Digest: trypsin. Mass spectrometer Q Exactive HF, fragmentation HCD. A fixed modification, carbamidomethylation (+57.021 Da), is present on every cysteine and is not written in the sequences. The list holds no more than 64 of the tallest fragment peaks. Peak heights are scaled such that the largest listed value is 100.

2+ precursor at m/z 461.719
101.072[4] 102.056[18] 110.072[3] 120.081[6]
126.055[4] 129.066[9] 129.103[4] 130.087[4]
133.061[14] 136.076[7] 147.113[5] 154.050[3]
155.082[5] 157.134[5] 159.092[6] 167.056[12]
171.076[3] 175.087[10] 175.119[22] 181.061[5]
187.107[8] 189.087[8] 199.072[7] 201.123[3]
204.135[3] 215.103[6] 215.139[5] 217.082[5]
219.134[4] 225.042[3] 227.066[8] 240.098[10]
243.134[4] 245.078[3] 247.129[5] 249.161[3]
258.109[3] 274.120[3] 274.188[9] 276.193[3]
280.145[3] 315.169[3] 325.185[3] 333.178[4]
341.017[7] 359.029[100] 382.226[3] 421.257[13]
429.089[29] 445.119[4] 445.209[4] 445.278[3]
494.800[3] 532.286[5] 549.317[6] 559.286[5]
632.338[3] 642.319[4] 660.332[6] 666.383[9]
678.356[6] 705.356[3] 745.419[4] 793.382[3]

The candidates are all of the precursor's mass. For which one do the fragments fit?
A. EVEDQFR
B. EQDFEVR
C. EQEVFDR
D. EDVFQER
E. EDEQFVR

E (EDEQFVR).

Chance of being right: 99%
Ions assigned:
- immonium Q, 101.072
- a1, 102.056
- immonium F, 120.081
- y1, 175.119
- a2, 217.082
- b2-H2O, 227.066
- b2, 245.078
- y2, 274.188
- y3, 421.257
- y4-NH3, 532.286
- y4, 549.317
- y5, 678.356
- y6, 793.382